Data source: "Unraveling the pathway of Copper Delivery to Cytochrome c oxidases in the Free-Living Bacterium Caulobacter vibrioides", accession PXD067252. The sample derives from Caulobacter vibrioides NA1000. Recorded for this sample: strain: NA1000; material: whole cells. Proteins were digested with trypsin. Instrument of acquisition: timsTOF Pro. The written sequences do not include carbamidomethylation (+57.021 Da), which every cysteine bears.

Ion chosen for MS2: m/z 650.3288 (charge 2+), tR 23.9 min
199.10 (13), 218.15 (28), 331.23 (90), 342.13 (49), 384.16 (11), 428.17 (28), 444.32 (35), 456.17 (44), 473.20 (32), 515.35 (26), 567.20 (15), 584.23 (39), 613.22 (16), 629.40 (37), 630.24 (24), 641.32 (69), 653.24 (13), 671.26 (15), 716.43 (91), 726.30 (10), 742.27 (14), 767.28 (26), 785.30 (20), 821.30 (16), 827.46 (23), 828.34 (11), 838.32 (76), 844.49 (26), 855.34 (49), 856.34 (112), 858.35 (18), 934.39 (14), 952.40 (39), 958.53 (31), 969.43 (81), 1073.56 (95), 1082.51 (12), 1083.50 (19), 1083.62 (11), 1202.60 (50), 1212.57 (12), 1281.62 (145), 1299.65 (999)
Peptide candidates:
#1 PEDNQSNAILAK	99%
Modified residues: none
Precursor error: -2.8 ppm
Intensity explained: 77%
Protein match: TonB-dependent outer membrane channel HutA (hutA, A0A0H3CA06)
Species: Caulobacter vibrioides
Measured neutral mass: 1298.643 Da
Peptide ends: one end was not made by the enzyme
Order not shown by the fragments: A11-K12
Identified fragments:
199.10 13 unknown
218.15 28 y2
331.23 90 y3
342.13 49 b3
384.16 11 unknown
428.17 28 a4
444.32 35 y4
456.17 44 b4
473.20 32 unknown
515.35 26 y5
567.20 15 b5-NH3
584.23 39 b5
613.22 16 unknown
629.40 37 y6
630.24 24 unknown
641.32 69 unknown
653.24 13 unknown
671.26 15 b6
716.43 91 y7
726.30 10 unknown
742.27 14 unknown
767.28 26 unknown
785.30 20 b7
821.30 16 unknown
827.46 23 y8-NH3
828.34 11 a8
838.32 76 unknown
844.49 26 y8
855.34 49 unknown
856.34 112 b8
858.35 18 unknown
934.39 14 unknown
952.40 39 b9-NH3
958.53 31 y9
969.43 81 b9
1073.56 95 y10
1082.51 12 b10
1083.50 19 unknown
1083.62 11 unknown
1202.60 50 y11
1212.57 12 unknown
1281.62 145 unknown
1299.65 999 prec